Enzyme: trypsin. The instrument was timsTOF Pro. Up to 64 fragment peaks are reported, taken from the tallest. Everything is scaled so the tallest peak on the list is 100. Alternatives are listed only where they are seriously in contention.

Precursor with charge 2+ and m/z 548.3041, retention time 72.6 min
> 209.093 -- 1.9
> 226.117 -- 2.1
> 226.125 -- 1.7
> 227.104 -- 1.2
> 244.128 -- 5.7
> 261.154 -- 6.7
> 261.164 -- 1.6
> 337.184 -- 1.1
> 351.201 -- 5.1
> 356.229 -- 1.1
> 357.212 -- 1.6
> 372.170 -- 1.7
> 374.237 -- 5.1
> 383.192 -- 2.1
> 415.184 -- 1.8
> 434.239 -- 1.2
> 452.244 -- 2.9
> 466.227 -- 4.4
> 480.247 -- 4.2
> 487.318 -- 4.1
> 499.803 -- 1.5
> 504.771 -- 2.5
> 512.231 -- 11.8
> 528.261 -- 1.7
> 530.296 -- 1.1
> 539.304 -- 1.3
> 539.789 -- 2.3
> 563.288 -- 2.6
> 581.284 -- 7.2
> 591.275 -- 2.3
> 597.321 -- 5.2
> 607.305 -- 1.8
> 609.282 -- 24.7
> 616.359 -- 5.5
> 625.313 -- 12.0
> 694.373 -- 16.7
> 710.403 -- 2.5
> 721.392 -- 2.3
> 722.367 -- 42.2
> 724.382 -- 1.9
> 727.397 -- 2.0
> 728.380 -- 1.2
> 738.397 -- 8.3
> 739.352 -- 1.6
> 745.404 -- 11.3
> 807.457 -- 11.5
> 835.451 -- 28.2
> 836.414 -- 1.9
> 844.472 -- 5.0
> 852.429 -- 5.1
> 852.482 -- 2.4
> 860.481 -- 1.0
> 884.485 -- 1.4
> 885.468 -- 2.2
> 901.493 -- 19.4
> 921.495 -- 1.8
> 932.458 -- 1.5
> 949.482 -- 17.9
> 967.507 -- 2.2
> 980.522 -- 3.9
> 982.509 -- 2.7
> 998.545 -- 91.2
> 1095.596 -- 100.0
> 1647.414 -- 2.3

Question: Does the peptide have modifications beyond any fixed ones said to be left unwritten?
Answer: None to report.

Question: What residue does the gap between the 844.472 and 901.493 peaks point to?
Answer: The peaks are 57.021 apart, matching glycine (G) with residue mass 57.021.

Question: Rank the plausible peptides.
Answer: PPGVEELLNK
Confidence in the match: almost certain

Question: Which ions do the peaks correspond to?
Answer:
1095.596 precursor
998.545 y9
722.367 b7
835.451 b8
609.282 b6
901.493 y8
694.373 a7
625.313 internal PGVEEL
512.231 internal PGVEE
807.457 a8
745.404 y6
261.154 y2
244.128 y2-NH3
616.359 y5
351.201 b4
374.237 y3
844.472 y7
480.247 b5
487.318 y4
452.244 a5
591.275 b6-H2O
539.789 precursor-NH3 2+
383.192 internal PGVE
727.397 y6-H2O
357.212 y3-NH3
932.458 b9-NH3
728.380 y6-NH3
356.229 y3-H2O

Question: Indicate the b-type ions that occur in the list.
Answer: b4, b5, b6, b7 and b8.

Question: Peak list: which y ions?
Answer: y2, y3, y4, y5, y6, y7, y8 and y9.

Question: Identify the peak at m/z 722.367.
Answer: m/z 722.367: b7, the first 7 residues (PPGVEEL), charge 1+.